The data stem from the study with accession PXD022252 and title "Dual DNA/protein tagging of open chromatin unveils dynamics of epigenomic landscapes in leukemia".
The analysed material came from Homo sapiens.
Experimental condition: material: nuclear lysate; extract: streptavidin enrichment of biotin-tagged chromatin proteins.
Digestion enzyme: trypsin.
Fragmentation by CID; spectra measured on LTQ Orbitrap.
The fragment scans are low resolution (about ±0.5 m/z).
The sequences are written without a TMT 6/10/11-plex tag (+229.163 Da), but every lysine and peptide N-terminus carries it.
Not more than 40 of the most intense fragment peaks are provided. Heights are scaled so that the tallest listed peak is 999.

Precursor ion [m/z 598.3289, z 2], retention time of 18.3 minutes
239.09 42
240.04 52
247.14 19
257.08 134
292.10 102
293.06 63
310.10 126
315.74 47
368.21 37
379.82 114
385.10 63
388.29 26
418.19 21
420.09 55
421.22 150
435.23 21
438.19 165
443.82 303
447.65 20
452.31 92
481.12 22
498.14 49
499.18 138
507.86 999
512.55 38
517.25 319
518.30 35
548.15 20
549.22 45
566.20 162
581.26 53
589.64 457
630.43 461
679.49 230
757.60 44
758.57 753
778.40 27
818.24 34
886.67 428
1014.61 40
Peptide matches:
* STVLQQQY (very high, 99%)
Modified residues: only the fixed ones
Mass error: -1.2 ppm
Explained intensity: 62%
Bonds covered: 6 of 7
From protein: Talin-1 (TLN1, Q9Y490)
Position in protein: 429-436
Species: Homo sapiens
Order taken from the database: S1-T2
Annotated peaks: b5 758.57, b4 630.43, p-H2O^2 589.64, b6 886.67, b3 517.25, y5 679.49, y3 438.19, y4 566.20, y3-NH3 421.22, b3-H2O 499.18, y2 310.10, y2-H2O 292.10, y3-H2O 420.09, y4-NH3 549.22, b7 1014.61, b3+i 518.30, y6 778.40, b2 418.19